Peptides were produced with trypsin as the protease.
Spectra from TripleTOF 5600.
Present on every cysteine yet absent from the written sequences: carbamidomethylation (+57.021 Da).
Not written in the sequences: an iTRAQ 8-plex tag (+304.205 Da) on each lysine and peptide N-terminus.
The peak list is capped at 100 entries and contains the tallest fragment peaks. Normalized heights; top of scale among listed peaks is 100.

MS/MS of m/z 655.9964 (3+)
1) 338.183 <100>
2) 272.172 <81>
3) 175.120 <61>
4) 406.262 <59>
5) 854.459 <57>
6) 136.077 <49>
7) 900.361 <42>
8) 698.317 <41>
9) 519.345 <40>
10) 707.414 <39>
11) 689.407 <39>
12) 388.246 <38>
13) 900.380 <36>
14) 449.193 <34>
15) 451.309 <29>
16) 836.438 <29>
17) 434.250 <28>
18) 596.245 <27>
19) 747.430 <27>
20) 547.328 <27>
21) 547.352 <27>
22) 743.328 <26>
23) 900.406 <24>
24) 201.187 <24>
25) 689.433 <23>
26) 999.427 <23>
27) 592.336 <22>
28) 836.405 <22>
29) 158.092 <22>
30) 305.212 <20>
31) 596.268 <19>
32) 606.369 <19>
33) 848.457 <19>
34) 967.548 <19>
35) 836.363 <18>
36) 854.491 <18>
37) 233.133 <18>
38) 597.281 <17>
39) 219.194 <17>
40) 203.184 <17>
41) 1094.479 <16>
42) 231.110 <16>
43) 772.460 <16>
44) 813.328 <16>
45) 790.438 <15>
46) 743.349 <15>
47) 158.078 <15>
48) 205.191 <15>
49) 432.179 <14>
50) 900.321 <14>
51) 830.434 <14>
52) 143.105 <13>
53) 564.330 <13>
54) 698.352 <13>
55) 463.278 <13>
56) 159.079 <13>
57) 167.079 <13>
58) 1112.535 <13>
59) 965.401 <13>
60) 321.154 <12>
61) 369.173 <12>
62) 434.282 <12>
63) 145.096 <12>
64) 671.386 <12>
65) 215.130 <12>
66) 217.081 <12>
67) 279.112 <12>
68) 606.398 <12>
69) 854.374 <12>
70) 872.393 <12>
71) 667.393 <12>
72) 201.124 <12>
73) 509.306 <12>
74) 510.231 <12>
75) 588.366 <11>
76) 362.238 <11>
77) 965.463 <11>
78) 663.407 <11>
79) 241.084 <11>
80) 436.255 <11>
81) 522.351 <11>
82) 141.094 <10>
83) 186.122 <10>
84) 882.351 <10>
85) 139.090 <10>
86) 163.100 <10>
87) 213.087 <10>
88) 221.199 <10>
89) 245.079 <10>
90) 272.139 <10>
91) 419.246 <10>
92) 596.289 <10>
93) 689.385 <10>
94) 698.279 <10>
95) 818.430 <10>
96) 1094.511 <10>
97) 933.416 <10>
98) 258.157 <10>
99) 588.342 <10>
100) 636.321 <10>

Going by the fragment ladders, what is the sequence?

Precursor m/z = 655.9964, charge = 3+, neutral mass = 1964.967 Da.

y series, C-terminal residue first, counted from water plus a proton (19.018):
y1 175.120: +156.102 = R
y2 338.183: +163.063 = Y
y4 510.231: +172.048 = tentatively D + G, order unknown
y6 698.317: +188.086 = tentatively S + T, order unknown
y7 813.328: +115.011 = D
y8 900.361: +87.033 = S
y9 999.427: +99.066 = V
What remains between the final y ion and the whole peptide (MH+)? 966.55 = an unresolved gap

b ladder, starting at 1.007 for a proton, read from the N-terminus:
b1 406.262: +405.255 = T with the terminal +304.21
b2 519.345: +113.083 = L/I
b3 606.369: +87.024 = S
b4 707.414: +101.045 = T
b5 854.459: +147.045 = M(+15.99)
b6 967.548: +113.089 = L/I

The steps fix TLSTM[Oxidation]LVSD<gap 188.086><gap 172.048>YR, where a mass stands for residues that they leave open. Each L may be isoleucine.

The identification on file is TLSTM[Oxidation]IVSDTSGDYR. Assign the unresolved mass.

188.086 Da is TS, whose residues add up to 188.080.
172.048 Da is GD, whose residues add up to 172.048.
The whole peptide comes to 1964.967 Da, against 1964.967 measured.

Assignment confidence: 99%
Matched peaks:
m/z 175.120: y1+
m/z 338.183: y2+
m/z 510.231: y4+
m/z 698.317: y6+
m/z 813.328: y7+
m/z 900.361: y8+
m/z 999.427: y9+
m/z 1112.535: y10+
m/z 406.262: b1+
m/z 519.345: b2+
m/z 606.369: b3+
m/z 707.414: b4+
m/z 854.459: b5+
m/z 967.548: b6+
m/z 158.092: y1-NH3+
m/z 321.154: y2-NH3+
m/z 882.351: y8-H2O+
m/z 1094.511: y10-H2O+
m/z 588.366: b3-H2O+
m/z 689.407: b4-H2O+
m/z 836.438: b5-H2O+
m/z 136.077: imm. Y
m/z 305.212: tag ion